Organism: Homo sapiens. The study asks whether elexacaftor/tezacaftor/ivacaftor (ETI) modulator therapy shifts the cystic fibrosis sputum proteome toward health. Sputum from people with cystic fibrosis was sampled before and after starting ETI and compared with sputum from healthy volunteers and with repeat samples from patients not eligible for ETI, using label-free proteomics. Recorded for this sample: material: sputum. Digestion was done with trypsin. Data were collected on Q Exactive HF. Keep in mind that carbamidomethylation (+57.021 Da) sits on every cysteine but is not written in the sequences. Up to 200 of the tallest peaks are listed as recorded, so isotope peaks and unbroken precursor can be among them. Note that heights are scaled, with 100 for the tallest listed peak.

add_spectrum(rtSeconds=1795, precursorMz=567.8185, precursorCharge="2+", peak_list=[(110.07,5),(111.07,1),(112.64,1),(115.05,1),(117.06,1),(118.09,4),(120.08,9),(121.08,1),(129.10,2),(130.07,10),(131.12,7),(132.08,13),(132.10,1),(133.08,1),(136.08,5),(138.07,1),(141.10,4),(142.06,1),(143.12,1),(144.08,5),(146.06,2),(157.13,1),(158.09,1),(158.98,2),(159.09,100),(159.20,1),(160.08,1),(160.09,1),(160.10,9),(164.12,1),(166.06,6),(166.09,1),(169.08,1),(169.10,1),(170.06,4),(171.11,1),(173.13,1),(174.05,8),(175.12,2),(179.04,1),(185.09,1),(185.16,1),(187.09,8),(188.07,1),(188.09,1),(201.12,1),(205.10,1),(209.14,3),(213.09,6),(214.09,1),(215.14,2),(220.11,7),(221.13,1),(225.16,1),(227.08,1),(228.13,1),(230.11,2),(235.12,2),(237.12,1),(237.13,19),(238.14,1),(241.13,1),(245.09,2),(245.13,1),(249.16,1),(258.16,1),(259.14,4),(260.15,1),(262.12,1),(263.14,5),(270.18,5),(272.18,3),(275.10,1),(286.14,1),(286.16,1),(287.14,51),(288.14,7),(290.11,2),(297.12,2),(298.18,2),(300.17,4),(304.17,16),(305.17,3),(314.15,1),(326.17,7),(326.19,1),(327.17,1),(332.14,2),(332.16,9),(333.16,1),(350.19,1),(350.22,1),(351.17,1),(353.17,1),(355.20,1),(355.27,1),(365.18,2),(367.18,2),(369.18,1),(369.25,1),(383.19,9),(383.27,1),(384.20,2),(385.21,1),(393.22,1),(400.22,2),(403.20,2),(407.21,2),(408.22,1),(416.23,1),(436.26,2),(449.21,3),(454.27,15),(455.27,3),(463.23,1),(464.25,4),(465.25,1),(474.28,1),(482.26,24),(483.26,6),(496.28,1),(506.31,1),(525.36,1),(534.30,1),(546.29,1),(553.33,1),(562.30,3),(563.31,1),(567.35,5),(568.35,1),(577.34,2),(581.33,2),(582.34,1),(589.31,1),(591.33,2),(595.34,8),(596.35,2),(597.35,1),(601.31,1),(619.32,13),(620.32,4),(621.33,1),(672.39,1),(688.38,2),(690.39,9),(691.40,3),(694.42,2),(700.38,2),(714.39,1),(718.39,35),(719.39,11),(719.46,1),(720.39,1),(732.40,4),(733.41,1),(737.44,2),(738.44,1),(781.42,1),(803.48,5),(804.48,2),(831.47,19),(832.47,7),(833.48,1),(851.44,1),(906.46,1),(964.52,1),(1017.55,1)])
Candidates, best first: {"VHPDLGVIWV": 0.99}
Mods: none; Monoisotopic mass: 1133.6233 Da; Error: -0.8 ppm; Backbone bonds with an ion: 7 of 9; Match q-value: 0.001; Termini: one end was not made by the enzyme; Order not shown by the fragments: V1-H2, P3-D4
Annotated peaks:
| m/z | ion |
|---|---|
| 118.09 | y1 |
| 304.17 | y2 |
| 237.13 | b2 |
| 449.21 | b4 |
| 562.30 | b5 |
| 619.32 | b6 |
| 718.39 | b7 |
| 831.47 | b8 |
| 1017.55 | b9 |
| 286.16 | y2-H2O |
| 601.31 | b6-H2O |
| 700.38 | b7-H2O |
| 209.14 | a2 |
| 534.30 | a5 |
| 591.33 | a6 |
| 690.39 | a7 |
| 803.48 | a8 |
| 143.12 | int LG-CO |
| 171.11 | int LG |
| 185.09 | int PD-CO |
| 213.09 | int PD |
| 235.12 | int HP |
| 270.18 | int LGV |
| 272.18 | int IW-CO |
| 286.14 | int DLG |
| 300.17 | int IW |
| 326.17 | int PDL |
| 383.19 | int PDLG |
| 383.27 | int LGVI |
| 385.21 | int DLGV |
| 463.23 | int HPDL |
| 482.26 | int PDLGV |
| 595.34 | int PDLGVI |
| 110.07 | H immonium |
| 159.09 | W immonium |
| 111.07 | H immonium M+1 |
| 214.09 | int PD M+1 |
| 238.14 | b2 M+1 |
| 305.17 | y2 M+1 |
| 327.17 | int PDL M+1 |
| 384.20 | int PDLG M+1 |
| 483.26 | int PDLGV M+1 |
| 596.35 | int PDLGVI M+1 |
| 597.35 | int PDLGVI M+2 |
| 620.32 | b6 M+1 |
| 621.33 | b6 M+2 |
| 691.40 | a7 M+1 |
| 719.39 | b7 M+1 |
| 720.39 | b7 M+2 |
| 804.48 | a8 M+1 |
| 832.47 | b8 M+1 |
| 833.48 | b8 M+2 |